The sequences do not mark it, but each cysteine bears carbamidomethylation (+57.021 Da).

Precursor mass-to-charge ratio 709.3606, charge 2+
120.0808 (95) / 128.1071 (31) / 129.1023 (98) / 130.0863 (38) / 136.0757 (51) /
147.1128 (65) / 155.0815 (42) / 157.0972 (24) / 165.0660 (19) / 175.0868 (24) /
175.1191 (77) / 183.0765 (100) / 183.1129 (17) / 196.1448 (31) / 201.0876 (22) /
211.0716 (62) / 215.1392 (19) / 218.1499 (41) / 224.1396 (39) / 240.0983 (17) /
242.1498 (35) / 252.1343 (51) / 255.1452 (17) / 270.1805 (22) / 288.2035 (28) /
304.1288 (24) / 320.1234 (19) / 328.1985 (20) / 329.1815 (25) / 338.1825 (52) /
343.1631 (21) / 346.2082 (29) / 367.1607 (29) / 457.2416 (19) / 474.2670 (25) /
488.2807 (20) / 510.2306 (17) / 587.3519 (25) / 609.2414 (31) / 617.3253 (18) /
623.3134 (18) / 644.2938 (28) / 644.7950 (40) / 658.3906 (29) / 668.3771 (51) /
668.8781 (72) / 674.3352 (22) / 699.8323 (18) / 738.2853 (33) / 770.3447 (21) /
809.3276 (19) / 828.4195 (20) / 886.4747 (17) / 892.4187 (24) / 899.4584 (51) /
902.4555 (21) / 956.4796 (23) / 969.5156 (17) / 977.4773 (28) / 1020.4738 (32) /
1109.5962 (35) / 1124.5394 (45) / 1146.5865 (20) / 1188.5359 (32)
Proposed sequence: GVLQQM(ox)QEAELR
Est. probability: 90%
Mods: oxidation on M6
Molecular formula: C58H100N18O21S
Calculated mass: 1416.7031 Da
Mass error: +2.5 ppm
Bond coverage: 8 of 11
Protein: Tyrosine-protein kinase Fes/Fps (FES, P07332)
Protein positions: 14-25
Measured neutral mass: 1416.707 Da
Peak identities:
| m/z | ion |
|---|---|
| 129.1023 | a2 |
| 175.1191 | y1 |
| 1020.4738 | y8 |
| 288.2035 | y2 |
| 892.4187 | y7 |
| 157.0972 | b2 |
| 956.4796 | y8-64 |
| 270.1805 | b3 |
| 828.4195 | y7-64 |
| 488.2807 | y4 |
| 617.3253 | y5 |

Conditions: The biological material was derived from Homo sapiens. Proteolysis was carried out with trypsin. Acquisition: HCD on Q Exactive HF.